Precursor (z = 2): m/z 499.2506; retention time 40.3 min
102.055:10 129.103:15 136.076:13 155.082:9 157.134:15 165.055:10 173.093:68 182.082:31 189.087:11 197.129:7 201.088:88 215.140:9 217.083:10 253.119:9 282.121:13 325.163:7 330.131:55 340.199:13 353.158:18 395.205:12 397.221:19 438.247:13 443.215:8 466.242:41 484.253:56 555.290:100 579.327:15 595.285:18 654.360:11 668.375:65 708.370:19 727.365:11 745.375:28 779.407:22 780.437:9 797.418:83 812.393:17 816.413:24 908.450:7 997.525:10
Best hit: AEELASGHLA
P(correct): 0.99
Elemental formula: C42H68N12O16; Precursor mass error: -1.0 ppm; Bonds covered: 7 of 9; Protein: GPI-anchor transamidase component PIGS (PIGS, Q96S52); Protein positions: 476-485; Measured neutral mass: 996.487 Da
Fragment annotation: {"340.199": "y3+", "397.221": "y4+", "484.253": "y5+", "555.290": "y6+", "668.375": "y7+", "797.418": "y8+", "201.088": "b2+", "330.131": "b3+", "443.215": "b4+", "908.450": "b9+", "466.242": "y5-H2O+", "779.407": "y8-H2O+", "173.093": "a2+", "282.121": "internal SGH", "353.158": "internal ASGH", "395.205": "internal SGHL", "102.055": "immonium E"}

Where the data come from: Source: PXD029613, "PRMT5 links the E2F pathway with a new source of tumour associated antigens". Sample: Homo sapiens. Prep note: protease digestion skipped. The experiment used Orbitrap Fusion Lumos as its mass spectrometer.